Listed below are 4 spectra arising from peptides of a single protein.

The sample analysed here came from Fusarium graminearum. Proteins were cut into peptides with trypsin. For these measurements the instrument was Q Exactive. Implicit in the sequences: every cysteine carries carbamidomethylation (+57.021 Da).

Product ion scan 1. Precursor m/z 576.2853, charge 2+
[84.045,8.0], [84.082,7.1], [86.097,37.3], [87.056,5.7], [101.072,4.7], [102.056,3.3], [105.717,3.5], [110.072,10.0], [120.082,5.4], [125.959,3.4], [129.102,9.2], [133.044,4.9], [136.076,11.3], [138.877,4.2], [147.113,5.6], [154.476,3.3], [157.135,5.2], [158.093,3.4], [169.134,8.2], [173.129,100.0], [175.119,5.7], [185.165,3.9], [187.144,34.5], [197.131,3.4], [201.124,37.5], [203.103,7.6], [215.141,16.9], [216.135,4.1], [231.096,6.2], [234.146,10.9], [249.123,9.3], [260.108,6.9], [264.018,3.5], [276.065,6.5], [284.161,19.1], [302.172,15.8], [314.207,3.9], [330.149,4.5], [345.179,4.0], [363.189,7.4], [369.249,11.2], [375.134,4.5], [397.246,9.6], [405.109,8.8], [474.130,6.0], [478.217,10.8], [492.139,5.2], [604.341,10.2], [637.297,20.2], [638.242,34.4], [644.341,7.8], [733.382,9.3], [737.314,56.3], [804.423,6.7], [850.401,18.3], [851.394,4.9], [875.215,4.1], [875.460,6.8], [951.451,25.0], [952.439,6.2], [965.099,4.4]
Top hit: SLTIVCDESK
Conf.: almost certain, 99%
Lower-ranked matches: none found
Fragment annotation: 84.045: immonium E-H2O | 84.082: immonium K-NH3 | 86.097: immonium L/I | 102.056: immonium E | 129.102: y(1)-H2O | 133.044: immonium C(cam) | 147.113: y(1) | 173.129: a(2) | 187.144: internal LT-CO | 197.131: internal LT-H2O | 201.124: b(2) | 215.141: internal LT | 216.135: y(2)-H2O | 234.146: y(2) | 260.108: internal VC | 276.065: internal CD | 284.161: b(3)-H2O | 302.172: b(3) | 314.207: internal TIV | 345.179: y(3)-H2O | 363.189: y(3) | 375.134: internal VCD | 397.246: b(4)-H2O | 405.109: internal CDE | 478.217: y(4) | 492.139: internal CDES | 638.242: y(5) | 737.314: y(6) | 850.401: y(7) | 951.451: y(8)

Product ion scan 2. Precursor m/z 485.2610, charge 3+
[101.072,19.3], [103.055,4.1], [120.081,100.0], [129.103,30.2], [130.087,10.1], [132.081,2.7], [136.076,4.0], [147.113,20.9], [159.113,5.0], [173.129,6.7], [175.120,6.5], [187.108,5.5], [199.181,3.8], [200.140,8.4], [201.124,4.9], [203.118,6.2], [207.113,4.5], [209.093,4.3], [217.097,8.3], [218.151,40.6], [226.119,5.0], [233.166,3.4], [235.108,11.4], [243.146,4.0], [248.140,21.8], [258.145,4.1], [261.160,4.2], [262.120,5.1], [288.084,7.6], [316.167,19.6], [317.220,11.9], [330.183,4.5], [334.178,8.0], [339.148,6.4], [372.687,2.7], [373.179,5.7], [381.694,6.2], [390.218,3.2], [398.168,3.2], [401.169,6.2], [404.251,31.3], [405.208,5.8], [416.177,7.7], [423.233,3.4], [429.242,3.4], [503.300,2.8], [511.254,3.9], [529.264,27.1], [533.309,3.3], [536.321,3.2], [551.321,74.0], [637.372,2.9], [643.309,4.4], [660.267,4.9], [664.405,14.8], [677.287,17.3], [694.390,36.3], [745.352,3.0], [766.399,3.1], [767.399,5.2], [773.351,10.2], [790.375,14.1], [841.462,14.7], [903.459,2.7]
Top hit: FNKDGDLIFSVAK
Conf.: almost certain, 99%
Lower-ranked matches: none found
Fragment annotation: 120.081: immonium F | 129.103: y(1)-H2O | 130.087: y(1)-NH3 | 147.113: y(1) | 159.113: y(3) 2+ | 187.108: internal SV | 200.140: y(2)-H2O | 201.124: y(2)-NH3 | 207.113: internal FS-CO | 217.097: internal FS-H2O | 218.151: y(2) | 233.166: internal IF-CO | 235.108: internal FS | 243.146: internal NK | 258.145: internal SVA | 261.160: internal IF | 262.120: b(2) | 288.084: internal DGD | 316.167: internal FSV-H2O | 317.220: y(3) | 334.178: internal FSV | 339.148: b(6) 2+ | 390.218: b(3) | 401.169: internal DGDL | 404.251: y(4) | 416.177: internal KDGD | 533.309: y(5)-H2O | 551.321: y(5) | 660.267: b(6)-NH3 | 664.405: y(6) | 677.287: b(6) | 773.351: b(7)-NH3 | 790.375: b(7) | 903.459: b(8)

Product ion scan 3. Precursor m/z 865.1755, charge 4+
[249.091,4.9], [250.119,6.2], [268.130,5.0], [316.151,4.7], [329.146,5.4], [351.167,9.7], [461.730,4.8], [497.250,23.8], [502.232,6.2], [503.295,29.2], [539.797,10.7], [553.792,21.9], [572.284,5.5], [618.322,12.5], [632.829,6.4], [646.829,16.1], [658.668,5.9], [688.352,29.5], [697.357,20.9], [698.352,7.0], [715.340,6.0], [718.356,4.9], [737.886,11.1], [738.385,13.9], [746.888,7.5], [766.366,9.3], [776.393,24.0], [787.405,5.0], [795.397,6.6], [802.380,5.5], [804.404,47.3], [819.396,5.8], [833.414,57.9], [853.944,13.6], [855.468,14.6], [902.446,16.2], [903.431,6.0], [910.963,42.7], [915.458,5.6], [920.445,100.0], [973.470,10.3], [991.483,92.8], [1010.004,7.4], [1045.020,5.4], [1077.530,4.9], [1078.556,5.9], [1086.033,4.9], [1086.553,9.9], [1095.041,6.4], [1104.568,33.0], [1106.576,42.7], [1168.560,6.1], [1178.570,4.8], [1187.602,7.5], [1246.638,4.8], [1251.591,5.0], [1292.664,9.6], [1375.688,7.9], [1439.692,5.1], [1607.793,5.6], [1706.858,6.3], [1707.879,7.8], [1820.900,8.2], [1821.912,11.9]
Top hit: LGTYHGHVGAIWTVDVNPTSTM[Oxidation]IASGSADNTIR
Conf.: almost certain, 99%
Lower-ranked matches: none found
Fragment annotation: 249.091: internal TM[Oxidation] | 316.151: internal TVD | 329.146: internal DVN | 461.730: b(9) 2+ | 497.250: b(10) 2+ | 502.232: internal WTVD | 503.295: y(4) | 553.792: b(11) 2+ | 572.284: b(5) | 618.322: y(5) | 646.829: b(12) 2+ | 688.352: b(13)-H2O 2+ | 697.357: b(13) 2+ | 737.886: b(14)-H2O 2+ | 738.385: b(14)-H2O 2+ M+1 | 746.888: b(14) 2+ | 766.366: b(7) | 776.393: y(7) | 795.397: b(15)-H2O 2+ | 804.404: b(15) 2+ | 819.396: y(16) 2+ | 833.414: y(8) | 853.944: b(16) 2+ | 910.963: b(17) 2+ | 920.445: y(9) | 973.470: y(10)-H2O | 991.483: y(10) | 1010.004: b(19) 2+ | 1045.020: b(20)-NH3 2+ | 1086.553: y(11)-H2O | 1095.041: b(21)-H2O 2+ | 1104.568: y(11) | 1106.576: b(11) | 1168.560: b(22)-H2O 2+ | 1187.602: y(12)-CH4SO | 1251.591: y(12) | 1292.664: b(12) | 1375.688: b(13)-H2O | 1439.692: y(14) | 1607.793: b(15) | 1706.858: b(16) | 1820.900: b(17) | 1821.912: b(17) M+1

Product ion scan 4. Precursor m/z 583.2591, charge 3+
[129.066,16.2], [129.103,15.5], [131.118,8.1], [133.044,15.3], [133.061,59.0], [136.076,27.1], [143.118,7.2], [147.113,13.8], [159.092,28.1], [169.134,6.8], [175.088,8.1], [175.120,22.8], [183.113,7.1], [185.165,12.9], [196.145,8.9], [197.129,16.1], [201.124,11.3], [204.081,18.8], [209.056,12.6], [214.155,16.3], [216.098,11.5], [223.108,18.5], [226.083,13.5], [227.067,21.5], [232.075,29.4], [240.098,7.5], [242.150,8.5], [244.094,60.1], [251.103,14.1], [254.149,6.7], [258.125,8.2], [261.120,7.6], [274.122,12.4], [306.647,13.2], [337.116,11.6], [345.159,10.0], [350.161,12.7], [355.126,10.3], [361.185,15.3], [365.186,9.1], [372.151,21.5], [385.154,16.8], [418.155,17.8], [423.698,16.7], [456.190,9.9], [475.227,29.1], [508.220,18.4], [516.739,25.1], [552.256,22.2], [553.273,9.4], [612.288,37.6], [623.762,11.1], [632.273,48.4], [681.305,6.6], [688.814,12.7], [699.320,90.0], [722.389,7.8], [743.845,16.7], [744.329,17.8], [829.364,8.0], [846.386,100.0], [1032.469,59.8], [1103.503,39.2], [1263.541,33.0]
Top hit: DQQICAWFSHNGER
Conf.: almost certain, 99%
Lower-ranked matches: none found
Fragment annotation: 133.044: immonium C(cam) | 159.092: immonium W | 175.120: y(1) | 204.081: internal CA-CO | 214.155: internal QI-CO | 216.098: a(2) | 226.083: b(2)-H2O | 227.067: b(2)-NH3 | 232.075: internal CA | 242.150: internal QI | 244.094: b(2) | 258.125: internal AW | 274.122: internal IC | 306.647: y(5) 2+ | 345.159: internal ICA | 350.161: y(6) 2+ | 355.126: b(3)-NH3 | 361.185: y(3) | 372.151: b(3) | 418.155: internal CAW | 423.698: y(7) 2+ | 475.227: y(4) | 508.220: y(8)-NH3 2+ | 516.739: y(8) 2+ | 552.256: y(9) 2+ | 612.288: y(5) | 623.762: y(10)-NH3 2+ | 632.273: y(10) 2+ | 681.305: y(6)-H2O | 688.814: y(11) 2+ | 699.320: y(6) | 743.845: y(12)-H2O 2+ | 744.329: y(12)-NH3 2+ | 829.364: y(7)-NH3 | 846.386: y(7) | 1032.469: y(8) | 1103.503: y(9) | 1263.541: y(10)

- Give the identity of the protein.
  Eukaryotic translation initiation factor 3 subunit I (TIF34, A0A2H3FFC3, Gibberella zeae).

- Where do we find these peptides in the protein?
  FNKDGDLIFSVAK (18-30), DQQICAWFSHNGER (31-44), LGTYHGHVGAIWTVDVNPTSTMIASGSADNTIR (45-77), SLTIVCDESK (140-149).

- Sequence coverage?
  A total of 70 of 337 residues (21%).